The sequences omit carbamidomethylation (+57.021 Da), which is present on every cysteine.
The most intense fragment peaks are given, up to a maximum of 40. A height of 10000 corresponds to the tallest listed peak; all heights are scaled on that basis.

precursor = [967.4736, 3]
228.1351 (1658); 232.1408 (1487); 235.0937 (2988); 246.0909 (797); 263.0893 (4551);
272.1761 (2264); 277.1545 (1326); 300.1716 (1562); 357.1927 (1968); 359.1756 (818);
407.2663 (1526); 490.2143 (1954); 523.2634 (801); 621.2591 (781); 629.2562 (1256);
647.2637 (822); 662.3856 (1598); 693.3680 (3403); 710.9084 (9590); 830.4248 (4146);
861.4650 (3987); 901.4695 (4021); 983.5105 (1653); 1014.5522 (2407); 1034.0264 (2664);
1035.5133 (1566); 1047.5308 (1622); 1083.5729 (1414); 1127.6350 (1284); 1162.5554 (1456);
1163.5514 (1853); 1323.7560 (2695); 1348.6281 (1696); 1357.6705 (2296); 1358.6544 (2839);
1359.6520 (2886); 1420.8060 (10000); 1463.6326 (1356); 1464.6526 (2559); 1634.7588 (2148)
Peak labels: y14 (1420.8060), y14^2 (710.9084), b2 (263.0893), y8 (830.4248), y9 (901.4695), y7 (693.3680), a2 (235.0937), y13 (1323.7560), y21^2 (1034.0264), y10 (1014.5522), b4 (490.2143), int LN (228.1351), y20^2 (983.5105), y13^2 (662.3856), int PPVL (407.2663), y2 (232.1408), y22^2 (1083.5729), y11 (1127.6350), int MLN (359.1756), y5 (523.2634), int NM (246.0909), b5 (621.2591)
Leading candidate: MMLNMNVTGTDSGQPPVLLAHGLFGSGR
Est. probability: 90%
Formula: C124H202N36O38S3
Intensity explained: 64%
Protein: Alpha/beta hydrolase fold protein (Pden_0918, A1B0I5)
Taxon: Paracoccus denitrificans
Measured neutral mass: 2899.399 Da
Order taken from the database: L3-N4, G9-Q14, P16-V17, G22-L23, F24-S26, G27-R28
Another precursor seems to contribute: WLGLDWDGEPVSQFAGR, charge 2, m/z 966.96; its peaks: b2 (300.1716), b3 (357.1927), y8 (861.4650), y10 (1047.5308), y11 (1162.5554), y12 (1348.6281)

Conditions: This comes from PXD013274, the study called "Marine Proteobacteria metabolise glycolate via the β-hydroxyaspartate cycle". The biological source of the sample is Paracoccus denitrificans PD1222. Sample conditions: strain: PD1222; material: cells; time: mid-exponential phase; extract: SDS lysate, tryptic peptides (SP3). Protease for the digest: trypsin. For these measurements the instrument was Q Exactive.